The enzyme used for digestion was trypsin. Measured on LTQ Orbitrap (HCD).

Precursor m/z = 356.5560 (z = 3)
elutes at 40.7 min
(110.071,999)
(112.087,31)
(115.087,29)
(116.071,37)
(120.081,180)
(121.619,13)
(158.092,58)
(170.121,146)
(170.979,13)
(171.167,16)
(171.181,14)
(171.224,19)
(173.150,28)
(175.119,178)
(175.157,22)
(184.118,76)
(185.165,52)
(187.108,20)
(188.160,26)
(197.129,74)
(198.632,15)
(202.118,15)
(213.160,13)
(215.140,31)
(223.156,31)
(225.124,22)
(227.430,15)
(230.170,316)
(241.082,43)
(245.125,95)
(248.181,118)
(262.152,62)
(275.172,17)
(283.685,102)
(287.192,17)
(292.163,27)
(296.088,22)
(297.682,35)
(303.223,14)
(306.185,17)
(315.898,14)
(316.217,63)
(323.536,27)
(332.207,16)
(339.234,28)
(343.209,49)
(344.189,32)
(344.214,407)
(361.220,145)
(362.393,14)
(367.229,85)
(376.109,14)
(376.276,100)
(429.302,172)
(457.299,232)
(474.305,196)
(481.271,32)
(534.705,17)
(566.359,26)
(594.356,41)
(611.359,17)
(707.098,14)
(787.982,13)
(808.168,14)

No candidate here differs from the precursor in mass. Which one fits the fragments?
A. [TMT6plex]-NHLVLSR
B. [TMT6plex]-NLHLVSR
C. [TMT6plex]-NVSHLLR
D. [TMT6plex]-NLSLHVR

Chosen: B ([TMT6plex]-NLHLVSR). Totals of matched b and y ions: 7 for A, 10 for B, 2 for C and 5 for D.

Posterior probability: 0.99
Annotated peaks:
110.071,imm H
112.087,imm R-NH3
158.092,y1-NH3
175.119,y1
185.165,internal-LV-CO
187.108,internal-VS
213.160,internal-LV
230.170,whole tag
245.125,y2-NH3
262.152,y2
297.682,b3²⁺
306.185,y5²⁺
316.217,a1
343.209,y3-H2O
344.189,y3-NH3
344.214,b1
361.220,y3
429.302,a2
457.299,b2
474.305,y4
566.359,a3
594.356,b3
611.359,y5